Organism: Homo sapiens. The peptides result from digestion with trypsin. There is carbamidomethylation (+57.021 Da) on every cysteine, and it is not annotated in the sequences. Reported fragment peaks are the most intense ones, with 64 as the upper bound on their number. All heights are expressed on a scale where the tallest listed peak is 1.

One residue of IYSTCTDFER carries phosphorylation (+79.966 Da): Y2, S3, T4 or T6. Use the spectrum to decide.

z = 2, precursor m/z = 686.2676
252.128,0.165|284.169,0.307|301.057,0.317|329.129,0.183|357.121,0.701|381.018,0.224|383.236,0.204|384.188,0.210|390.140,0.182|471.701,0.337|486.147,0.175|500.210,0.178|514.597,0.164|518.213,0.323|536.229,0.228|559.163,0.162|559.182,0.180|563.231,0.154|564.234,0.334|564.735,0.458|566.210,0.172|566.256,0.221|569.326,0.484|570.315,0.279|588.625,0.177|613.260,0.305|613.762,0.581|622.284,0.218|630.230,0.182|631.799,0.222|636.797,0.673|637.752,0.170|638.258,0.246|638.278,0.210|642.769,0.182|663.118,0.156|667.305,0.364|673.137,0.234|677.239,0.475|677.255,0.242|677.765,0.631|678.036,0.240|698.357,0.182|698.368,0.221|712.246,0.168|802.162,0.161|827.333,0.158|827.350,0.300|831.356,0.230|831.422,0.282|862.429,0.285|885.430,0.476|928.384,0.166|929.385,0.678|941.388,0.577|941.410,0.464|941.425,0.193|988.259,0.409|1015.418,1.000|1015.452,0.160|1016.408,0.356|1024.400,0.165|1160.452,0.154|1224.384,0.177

The site of modification is Y2; the peptide is IY[+79.9663]STCTDFER. A fit to b2 at 357.121 and y8 at 1015.418 is obtained with Y2 and not with S3. Looking at b2 at 357.121, y7 at 928.384 and y8 at 1015.418, the match is with Y2, not with T4. ion(s): b2 at 357.121, y5 at 667.305 and y8 at 1015.418 | fits: Y2 | does not fit: T6.

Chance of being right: 0.99
Peak labels:
* 329.129 = a2
* 357.121 = b2
* 566.256 = y4
* 667.305 = y5
* 827.333 = y6
* 928.384 = y7
* 1015.418 = y8